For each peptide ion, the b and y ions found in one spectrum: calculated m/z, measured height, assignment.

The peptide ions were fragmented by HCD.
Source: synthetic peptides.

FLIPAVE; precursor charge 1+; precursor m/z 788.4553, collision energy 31
```
148.060;5 y1
247.129;33 y2
261.160;27 b2
318.166;6 y3
374.244;3 b3
415.219;100 y4
528.303;13 y5
542.334;2 b5
641.402;1 b6
```

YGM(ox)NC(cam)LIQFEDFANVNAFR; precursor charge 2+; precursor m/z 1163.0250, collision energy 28
```
175.119;11 y1
322.187;11 y2
368.127;8 b3
393.224;13 y3
482.170;11 b4
507.267;37 y4
606.336;14 y5
642.201;10 b5
720.379;27 y6
755.285;18 b6
791.416;22 y7
868.369;25 b7
938.484;25 y8
996.428;13 b8
1052.983;2 y17++
1053.511;30 y9
1081.493;2 y18++
1143.496;8 b9
1182.554;47 y10
1272.539;5 b10
1329.622;72 y11
1387.566;5 b11
1457.681;100 y12
1534.634;2 b12
1570.765;48 y13
1605.671;3 b13
1683.849;15 y14
1818.783;3 b15
1843.880;7 y15
1957.922;3 y16
```

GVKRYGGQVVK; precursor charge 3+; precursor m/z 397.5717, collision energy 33
```
147.113;95 y1
157.097;23 b2
221.150;3 b4++
246.181;36 y2
345.250;7 y3
423.733;62 b8++
441.293;7 b4
453.761;16 y8++
473.267;30 b9++
517.809;100 y9++
522.801;5 b10++
530.330;5 y5
567.343;3 y10++
587.351;6 y6
604.357;3 b5
718.399;9 b7
750.414;5 y7
846.458;58 b8
906.516;3 y8
945.526;11 b9
```

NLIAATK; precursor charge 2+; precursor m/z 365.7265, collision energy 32
```
147.113;39 y1
228.134;26 b2
248.160;60 y2
252.163;3 y5++
319.198;48 y3
341.218;5 b3
390.235;100 y4
503.319;76 y5
616.403;8 y6
```

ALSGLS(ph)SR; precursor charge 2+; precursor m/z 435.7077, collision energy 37
```
175.119;100 y1
185.128;59 b2
262.151;3 y2
271.620;3 y4++
329.182;3 b4
429.149;3 y3
686.287;19 y6
```

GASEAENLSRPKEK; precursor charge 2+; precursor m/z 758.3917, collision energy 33
```
129.066;20 b2
147.113;24 y1
276.155;26 y2
416.178;28 b5
486.285;23 y8++
501.303;46 y4
586.325;34 y10++
657.404;29 y5
685.339;40 b13++
694.362;100 y12++
744.436;62 y6
857.520;41 y7
971.563;56 y8
1015.480;55 b10
1100.606;83 y9
1171.643;65 y10
```

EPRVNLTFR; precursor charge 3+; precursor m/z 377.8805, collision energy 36
```
175.119;69 y1
322.187;100 y2
383.204;1 b3
423.235;84 y3
453.269;2 y7++
501.796;5 y8++
536.319;14 y4
596.315;2 b5
650.362;4 y5
749.430;2 y6
```

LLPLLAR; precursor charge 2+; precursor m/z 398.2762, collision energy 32
```
175.119;12 y1
227.175;9 b2
246.156;6 y2
285.192;42 y5++
324.228;5 b3
359.240;45 y3
472.324;44 y4
569.377;100 y5
682.461;1 y6
```

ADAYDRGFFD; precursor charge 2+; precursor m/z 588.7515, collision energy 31
```
134.045;22 y1
187.071;83 b2
258.108;33 b3
281.113;57 y2
375.164;13 b7++
460.201;5 y7++
641.304;15 y5
692.300;5 b6
749.321;11 b7
756.331;71 y6
896.390;82 b8
919.394;91 y7
990.432;100 y8
1043.458;12 b9
1105.458;25 y9
```

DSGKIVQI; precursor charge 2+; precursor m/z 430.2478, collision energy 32
```
132.102;100 y1
203.066;36 b2
260.160;23 y2
388.183;34 b4
501.267;76 b5
600.335;71 b6
657.429;21 y6
728.394;17 b7
```